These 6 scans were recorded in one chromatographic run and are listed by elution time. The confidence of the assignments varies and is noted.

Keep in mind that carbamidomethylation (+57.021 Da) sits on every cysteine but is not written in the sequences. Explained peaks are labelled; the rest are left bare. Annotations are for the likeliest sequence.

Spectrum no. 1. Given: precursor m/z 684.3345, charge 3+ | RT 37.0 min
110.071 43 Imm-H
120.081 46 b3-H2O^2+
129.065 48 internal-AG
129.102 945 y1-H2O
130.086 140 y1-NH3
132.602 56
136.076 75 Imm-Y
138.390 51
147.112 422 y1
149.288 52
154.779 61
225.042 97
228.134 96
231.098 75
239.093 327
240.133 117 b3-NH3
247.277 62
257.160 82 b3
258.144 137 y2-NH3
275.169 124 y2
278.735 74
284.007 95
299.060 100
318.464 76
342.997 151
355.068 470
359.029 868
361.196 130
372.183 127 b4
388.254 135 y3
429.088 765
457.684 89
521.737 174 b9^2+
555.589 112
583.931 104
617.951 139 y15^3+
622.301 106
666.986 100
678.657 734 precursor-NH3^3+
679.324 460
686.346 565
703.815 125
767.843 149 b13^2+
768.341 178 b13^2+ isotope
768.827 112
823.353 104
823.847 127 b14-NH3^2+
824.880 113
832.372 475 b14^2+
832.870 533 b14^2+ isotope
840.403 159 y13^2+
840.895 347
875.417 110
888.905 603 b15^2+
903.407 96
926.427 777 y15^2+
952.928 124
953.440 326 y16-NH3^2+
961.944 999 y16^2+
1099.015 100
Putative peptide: KAGDFHRN(deam)DSIYEELQK 99%
Chemical formula: C89H135N25O31
Theoretical neutral mass: 2049.9756 Da
Measured neutral mass: 2049.982 Da

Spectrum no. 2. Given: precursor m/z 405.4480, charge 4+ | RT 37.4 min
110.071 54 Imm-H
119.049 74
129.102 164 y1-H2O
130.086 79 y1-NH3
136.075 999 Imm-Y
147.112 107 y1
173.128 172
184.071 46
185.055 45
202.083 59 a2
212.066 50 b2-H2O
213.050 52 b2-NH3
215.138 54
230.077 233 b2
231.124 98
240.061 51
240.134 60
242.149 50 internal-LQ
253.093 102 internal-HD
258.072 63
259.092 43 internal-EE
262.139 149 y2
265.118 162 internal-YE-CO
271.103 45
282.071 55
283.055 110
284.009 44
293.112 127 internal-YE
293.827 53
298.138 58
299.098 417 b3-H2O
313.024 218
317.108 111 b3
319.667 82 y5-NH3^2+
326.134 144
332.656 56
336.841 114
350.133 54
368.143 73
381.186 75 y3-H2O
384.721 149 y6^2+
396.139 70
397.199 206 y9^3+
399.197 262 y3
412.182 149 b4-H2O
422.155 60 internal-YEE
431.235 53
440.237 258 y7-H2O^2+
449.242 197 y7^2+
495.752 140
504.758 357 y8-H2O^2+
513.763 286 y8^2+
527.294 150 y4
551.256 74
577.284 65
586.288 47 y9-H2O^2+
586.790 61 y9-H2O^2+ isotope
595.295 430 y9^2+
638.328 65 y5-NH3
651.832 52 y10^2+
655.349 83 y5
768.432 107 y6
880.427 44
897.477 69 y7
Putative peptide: NDSIYEELQKHDK 99%
Chemical formula: C69H107N19O26
Theoretical neutral mass: 1617.7635 Da
Measured neutral mass: 1617.763 Da

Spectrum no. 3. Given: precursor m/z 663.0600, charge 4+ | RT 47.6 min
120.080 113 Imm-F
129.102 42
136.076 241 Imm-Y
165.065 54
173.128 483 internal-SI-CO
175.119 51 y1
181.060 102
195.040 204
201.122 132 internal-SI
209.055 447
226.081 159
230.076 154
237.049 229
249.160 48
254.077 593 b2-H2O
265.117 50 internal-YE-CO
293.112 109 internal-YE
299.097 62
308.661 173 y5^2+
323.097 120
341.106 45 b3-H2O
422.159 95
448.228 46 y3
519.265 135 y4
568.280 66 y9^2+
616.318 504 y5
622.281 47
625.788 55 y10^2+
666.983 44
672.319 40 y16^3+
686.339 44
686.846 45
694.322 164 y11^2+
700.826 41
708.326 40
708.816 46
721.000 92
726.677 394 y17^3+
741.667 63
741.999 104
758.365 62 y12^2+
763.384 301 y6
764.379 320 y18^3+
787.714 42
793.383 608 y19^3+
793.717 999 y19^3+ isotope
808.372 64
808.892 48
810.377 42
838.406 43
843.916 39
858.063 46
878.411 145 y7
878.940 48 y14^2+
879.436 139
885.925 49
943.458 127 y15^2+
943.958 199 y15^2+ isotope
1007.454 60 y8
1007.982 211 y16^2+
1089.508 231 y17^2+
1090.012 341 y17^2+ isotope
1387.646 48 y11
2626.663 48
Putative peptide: (ac)-NDSIYEELQKHDKEDFPASWR 99%
Chemical formula: C117H169N31O40
Theoretical neutral mass: 2648.2143 Da
Measured neutral mass: 2648.211 Da

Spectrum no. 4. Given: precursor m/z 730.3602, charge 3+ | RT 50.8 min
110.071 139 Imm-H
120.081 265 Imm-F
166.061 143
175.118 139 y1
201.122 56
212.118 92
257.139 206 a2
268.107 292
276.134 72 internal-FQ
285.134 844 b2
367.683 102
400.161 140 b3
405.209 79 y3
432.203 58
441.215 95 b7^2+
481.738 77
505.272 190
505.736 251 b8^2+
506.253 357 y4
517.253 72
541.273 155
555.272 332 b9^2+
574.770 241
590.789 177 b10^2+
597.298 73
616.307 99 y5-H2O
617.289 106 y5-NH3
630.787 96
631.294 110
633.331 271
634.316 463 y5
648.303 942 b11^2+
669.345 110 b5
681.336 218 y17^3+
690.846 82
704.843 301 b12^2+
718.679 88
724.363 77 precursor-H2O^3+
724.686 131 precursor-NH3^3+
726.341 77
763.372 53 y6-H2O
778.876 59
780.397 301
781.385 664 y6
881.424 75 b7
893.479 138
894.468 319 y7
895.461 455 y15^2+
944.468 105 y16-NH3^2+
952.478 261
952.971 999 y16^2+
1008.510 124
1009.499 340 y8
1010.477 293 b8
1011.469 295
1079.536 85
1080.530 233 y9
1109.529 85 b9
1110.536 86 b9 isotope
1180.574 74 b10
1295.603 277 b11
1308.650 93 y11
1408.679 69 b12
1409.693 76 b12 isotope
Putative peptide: FHDLRPDEVADLFQTTQ(deam)R 95%
Chemical formula: C96H145N27O32
Theoretical neutral mass: 2188.0549 Da
Measured neutral mass: 2188.059 Da

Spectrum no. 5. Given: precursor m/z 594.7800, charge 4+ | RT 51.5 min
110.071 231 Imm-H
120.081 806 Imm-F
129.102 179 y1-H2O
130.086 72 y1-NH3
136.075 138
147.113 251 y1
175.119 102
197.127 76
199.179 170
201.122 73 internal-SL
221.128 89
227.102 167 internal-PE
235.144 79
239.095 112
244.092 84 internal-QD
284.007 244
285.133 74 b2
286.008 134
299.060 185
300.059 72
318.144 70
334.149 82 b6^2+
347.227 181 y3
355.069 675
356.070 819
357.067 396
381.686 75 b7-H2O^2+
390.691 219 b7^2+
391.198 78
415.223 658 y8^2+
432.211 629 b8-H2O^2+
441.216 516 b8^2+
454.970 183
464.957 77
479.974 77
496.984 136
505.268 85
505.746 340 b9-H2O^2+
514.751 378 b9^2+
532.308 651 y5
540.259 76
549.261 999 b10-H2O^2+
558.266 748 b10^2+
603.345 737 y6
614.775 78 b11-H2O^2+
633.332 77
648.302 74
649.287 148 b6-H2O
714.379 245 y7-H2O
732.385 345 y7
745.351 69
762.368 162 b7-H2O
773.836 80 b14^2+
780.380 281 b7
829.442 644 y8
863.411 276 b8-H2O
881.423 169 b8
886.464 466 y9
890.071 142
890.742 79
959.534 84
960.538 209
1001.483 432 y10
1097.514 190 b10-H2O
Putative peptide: HFHGTSLTFSMQDGPEAGQTVK isolated at M+1 80%; else HFHGTSLTFSMQ(deam)DGPEAGQTVK 10%
Measured neutral mass: 2375.091 Da (M+1 peak)

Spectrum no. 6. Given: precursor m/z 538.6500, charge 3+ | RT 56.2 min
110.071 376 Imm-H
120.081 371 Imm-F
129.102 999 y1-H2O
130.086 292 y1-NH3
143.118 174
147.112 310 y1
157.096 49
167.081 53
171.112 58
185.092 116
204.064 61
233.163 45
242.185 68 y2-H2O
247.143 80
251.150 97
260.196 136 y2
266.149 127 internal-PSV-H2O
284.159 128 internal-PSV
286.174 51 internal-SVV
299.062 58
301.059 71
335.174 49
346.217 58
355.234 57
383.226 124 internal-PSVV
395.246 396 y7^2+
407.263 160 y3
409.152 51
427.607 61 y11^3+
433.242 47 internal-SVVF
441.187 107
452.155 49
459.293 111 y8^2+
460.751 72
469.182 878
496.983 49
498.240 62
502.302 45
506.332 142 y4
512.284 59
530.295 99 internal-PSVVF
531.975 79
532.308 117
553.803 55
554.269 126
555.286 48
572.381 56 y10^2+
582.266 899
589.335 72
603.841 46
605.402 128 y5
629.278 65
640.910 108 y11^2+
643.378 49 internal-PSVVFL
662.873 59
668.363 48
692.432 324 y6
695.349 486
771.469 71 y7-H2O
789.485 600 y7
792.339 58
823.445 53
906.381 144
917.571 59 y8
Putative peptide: FGQ(deam)HLIKPSVVFLK 90%; else FGQHLIKPSVVFLK isolated at M+1 5%
Chemical formula: C79H124N18O18
Theoretical neutral mass: 1612.9341 Da
Measured neutral mass: 1612.928 Da

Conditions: Sample from Homo sapiens. The enzyme used for digestion was trypsin. The data were collected using HCD fragmentation.